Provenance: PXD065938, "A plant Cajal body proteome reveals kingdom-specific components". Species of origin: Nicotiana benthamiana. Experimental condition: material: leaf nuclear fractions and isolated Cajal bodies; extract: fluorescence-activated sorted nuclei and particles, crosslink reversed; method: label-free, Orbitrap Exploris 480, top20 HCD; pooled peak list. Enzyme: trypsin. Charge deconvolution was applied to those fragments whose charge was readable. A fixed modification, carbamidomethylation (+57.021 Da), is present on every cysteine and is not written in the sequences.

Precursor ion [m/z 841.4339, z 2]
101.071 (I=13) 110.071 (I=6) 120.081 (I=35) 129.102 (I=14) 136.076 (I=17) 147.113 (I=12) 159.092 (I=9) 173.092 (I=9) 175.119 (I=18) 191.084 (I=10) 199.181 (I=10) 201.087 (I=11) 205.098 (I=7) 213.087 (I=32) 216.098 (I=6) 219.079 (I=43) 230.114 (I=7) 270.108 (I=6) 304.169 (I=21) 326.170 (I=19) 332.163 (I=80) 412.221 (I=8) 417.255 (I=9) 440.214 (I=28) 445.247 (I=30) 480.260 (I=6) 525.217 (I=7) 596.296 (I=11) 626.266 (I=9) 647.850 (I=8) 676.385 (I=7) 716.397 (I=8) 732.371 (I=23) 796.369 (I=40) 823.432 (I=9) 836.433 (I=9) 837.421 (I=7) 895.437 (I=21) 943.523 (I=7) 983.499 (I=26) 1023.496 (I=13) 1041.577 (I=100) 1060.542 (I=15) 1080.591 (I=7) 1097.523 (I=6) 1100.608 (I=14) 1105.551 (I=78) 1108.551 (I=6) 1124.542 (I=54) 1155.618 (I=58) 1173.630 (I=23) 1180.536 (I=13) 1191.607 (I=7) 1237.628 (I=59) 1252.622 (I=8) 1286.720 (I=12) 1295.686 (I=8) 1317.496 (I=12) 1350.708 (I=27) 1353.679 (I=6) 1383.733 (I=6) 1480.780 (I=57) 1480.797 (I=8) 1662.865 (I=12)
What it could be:
- M(ox)ALILTQVGLTCM(ox)AK (confidence 99%)
Error: -4.8 ppm | Matched intensity: 43% | Bonds covered: 11 of 14 | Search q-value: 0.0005 | Stretches of unproven order: M1-A2, C12-A14
Assigned peaks:
mz,ion
147.113,y1
525.217,y4
626.266,y5
796.369,y7
895.437,y8
1023.496,y9
1124.542,y10
1237.628,y11
1350.708,y12
219.079,b2
332.163,b3
445.247,b4
943.523,b9
129.102,y1-18
732.371,y7-64
1060.542,y10-64
1173.630,y11-64
1286.720,y12-64
191.084,a2
304.169,a3
417.255,a4
101.071,imm(Q)